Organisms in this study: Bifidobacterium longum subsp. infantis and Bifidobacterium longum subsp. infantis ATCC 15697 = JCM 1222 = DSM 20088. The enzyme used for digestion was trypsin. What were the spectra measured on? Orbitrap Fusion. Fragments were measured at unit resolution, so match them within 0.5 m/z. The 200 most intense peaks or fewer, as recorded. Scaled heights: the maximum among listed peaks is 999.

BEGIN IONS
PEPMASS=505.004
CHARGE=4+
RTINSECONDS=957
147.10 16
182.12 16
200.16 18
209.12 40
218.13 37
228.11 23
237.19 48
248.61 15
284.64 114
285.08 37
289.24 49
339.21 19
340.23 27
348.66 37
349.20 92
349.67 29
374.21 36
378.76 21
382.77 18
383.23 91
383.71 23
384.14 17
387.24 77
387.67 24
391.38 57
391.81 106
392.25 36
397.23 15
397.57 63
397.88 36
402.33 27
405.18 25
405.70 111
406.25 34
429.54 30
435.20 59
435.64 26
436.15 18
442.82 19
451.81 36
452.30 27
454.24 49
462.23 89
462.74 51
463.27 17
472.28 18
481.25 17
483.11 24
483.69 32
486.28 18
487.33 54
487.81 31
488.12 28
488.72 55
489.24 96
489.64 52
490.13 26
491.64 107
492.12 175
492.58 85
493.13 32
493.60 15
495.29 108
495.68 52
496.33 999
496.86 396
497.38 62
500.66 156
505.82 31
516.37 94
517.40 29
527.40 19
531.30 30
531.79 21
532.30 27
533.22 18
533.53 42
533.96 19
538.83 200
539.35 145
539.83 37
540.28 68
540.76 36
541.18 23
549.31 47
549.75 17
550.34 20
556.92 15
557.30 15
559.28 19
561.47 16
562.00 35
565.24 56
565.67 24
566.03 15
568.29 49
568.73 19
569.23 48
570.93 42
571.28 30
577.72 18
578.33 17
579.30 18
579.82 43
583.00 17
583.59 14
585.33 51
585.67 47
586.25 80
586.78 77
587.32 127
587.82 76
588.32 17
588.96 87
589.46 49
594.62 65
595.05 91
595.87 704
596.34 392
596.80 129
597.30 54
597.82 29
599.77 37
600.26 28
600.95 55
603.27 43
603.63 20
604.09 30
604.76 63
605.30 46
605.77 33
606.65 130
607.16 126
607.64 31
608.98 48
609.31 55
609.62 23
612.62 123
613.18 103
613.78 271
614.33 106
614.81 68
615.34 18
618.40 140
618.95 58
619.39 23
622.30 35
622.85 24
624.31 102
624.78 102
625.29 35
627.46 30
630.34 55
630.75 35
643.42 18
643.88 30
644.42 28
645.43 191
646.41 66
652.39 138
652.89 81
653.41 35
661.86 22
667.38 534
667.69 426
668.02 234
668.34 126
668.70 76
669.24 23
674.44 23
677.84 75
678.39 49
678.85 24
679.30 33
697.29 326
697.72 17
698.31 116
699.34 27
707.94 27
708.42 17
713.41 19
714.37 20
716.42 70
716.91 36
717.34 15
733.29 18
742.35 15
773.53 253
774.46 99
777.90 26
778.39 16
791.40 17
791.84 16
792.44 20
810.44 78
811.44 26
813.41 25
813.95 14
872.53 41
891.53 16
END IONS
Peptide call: QADRDQINSSEKENLAAK
Probability correct: 99%
Alternatives: nothing close
Mods: none
Elemental formula: C81H137N27O33
Calculated monoisotopic mass: 2015.9872 Da
Taxon: Bifidobacterium longum
Order not shown by the fragments: Q1-D5, S10-E11, A17-K18
Annotation: y2 218.13, y3 289.24, y4 402.33, y9²⁺ 495.29, prec-H2O⁴⁺ 500.66, y5 516.37, y5 13C 517.40, y10²⁺ 538.83, b5 586.25, y11²⁺ 595.87, b11-H2O²⁺ 613.78, y6 645.43, y6 13C 646.41, y12²⁺ 652.39, b6-NH3 697.29, b6 714.37, y7 773.53, y7 13C 774.46